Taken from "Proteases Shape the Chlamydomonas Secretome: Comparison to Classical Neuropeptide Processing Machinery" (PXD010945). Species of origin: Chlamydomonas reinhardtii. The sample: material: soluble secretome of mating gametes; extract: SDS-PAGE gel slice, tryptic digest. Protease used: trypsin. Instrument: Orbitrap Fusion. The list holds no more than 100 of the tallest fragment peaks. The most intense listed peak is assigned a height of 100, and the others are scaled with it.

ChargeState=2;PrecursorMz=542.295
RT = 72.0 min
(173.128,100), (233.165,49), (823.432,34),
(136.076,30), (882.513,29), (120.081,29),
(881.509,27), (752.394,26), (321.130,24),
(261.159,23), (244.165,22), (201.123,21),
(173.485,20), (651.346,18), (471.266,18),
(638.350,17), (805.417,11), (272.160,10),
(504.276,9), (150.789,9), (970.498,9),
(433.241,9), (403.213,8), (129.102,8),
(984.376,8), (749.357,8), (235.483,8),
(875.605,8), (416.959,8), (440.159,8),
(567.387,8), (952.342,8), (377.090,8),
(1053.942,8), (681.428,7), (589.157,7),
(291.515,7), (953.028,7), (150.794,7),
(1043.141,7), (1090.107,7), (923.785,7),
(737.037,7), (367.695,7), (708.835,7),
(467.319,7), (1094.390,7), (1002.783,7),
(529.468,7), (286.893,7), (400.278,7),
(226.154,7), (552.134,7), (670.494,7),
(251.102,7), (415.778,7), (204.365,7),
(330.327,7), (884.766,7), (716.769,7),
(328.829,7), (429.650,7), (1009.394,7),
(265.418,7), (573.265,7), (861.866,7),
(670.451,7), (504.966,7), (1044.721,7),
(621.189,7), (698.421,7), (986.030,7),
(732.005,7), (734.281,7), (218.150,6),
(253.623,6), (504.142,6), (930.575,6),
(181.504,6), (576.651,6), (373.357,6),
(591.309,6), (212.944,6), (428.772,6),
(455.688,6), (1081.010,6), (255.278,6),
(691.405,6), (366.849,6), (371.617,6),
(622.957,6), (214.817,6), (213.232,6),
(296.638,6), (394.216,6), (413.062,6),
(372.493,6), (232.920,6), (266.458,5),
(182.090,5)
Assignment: LFATFATNAK (99%)
Modifications: none; Formula: C51H78N12O14; Calculated mass: 1082.5760 Da; Explained intensity: 25%; Backbone bonds with an ion: 7 of 9; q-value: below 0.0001; Protein match: Uncharacterized protein (CHLRE_06g298350v5, A8IP37); Protein positions: 340-349; Protein's organism: Chlamydomonas reinhardtii; Residues whose order the peaks leave open: A3-T4, A9-K10
Peak labels: immonium F (120.081), y1-H2O (129.102), y2-NH3 (201.123), y2 (218.150), a2 (233.165), b2 (261.159), y7-H2O(2+) (367.695), y8-H2O(2+) (403.213), b4 (433.241), y5 (504.276), b6 (651.346), b7 (752.394), y8-H2O (805.417), y8 (823.432), y9 (970.498)